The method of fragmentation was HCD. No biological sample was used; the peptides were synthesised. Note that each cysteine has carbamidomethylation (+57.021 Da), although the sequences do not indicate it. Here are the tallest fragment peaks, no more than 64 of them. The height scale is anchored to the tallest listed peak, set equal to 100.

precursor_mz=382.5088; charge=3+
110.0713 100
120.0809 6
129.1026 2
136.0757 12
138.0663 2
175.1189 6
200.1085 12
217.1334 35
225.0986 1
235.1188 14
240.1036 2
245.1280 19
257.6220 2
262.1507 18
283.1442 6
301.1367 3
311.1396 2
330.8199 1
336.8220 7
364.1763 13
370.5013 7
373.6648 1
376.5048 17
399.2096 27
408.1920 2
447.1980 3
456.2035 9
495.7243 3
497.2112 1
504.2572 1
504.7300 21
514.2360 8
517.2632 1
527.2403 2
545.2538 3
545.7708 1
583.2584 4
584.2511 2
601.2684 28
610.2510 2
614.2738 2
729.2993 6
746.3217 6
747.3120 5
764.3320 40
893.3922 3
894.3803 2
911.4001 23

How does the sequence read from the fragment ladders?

The neutral mass is 1144.505 Da for the 3+ precursor at m/z 382.5088.

Stepping through the y ions from the C-terminus, beginning from water plus a proton (19.018):
y1 175.1189: +156.1011 = R
y2 262.1507: +87.0318 = S
y3 399.2096: +137.0589 = H
y4 514.2360: +115.0264 = D
y5 601.2684: +87.0324 = S
y6 764.3320: +163.0636 = Y
y7 911.4001: +147.0681 = F
Last y ion to whole peptide (MH+): 234.11 = a gap consistent with A + Y, or F + S, or H + P

The b series is read from the N-terminus and starts from a proton (1.007):
b2 235.1188: +234.1115 = a gap consistent with A + Y, or F + S, or H + P
b4 545.2538: +310.1350 = a gap consistent with F + Y
b6 747.3120: +202.0582 = a gap consistent with A + M, or D + S
The gap from the last b ion to the whole peptide (MH+, less water) is 380.19, which corresponds to an unread stretch

Reading, N- to C-terminus: (234.1115 Da)FYSDHSR (unresolved stretches are given as masses).

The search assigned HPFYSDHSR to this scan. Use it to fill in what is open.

234.1115: HP, 234.112 by calculation
Calculated mass 1144.505 Da; observed 1144.505 Da.

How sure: 0.99
Ion assignments:
ion	m/z
immonium H	110.07
immonium F	120.08
immonium Y	136.08
y1	175.12
y3 2+	200.11
internal PF-CO	217.13
internal HS	225.10
b2	235.12
internal PF	245.13
y4 2+	257.62
y2	262.15
internal FY-CO	283.14
y5 2+	301.14
internal FY	311.14
y8 3+	336.82
b3-H2O	364.18
y6-H2O 2+	373.66
p-H2O 3+	376.50
y3	399.21
internal PFY	408.19
y7-H2O 2+	447.20
y7 2+	456.20
y8-H2O 2+	495.72
y4-NH3	497.21
y8 2+	504.73
y4	514.24
b4-H2O	527.24
b4	545.25
y5-H2O	583.26
y5	601.27
internal PFYSD	610.25
b5-H2O	614.27
b6-H2O	729.30
y6-H2O	746.32
b6	747.31
y6	764.33
y7-H2O	893.39
y7-NH3	894.38
y7	911.40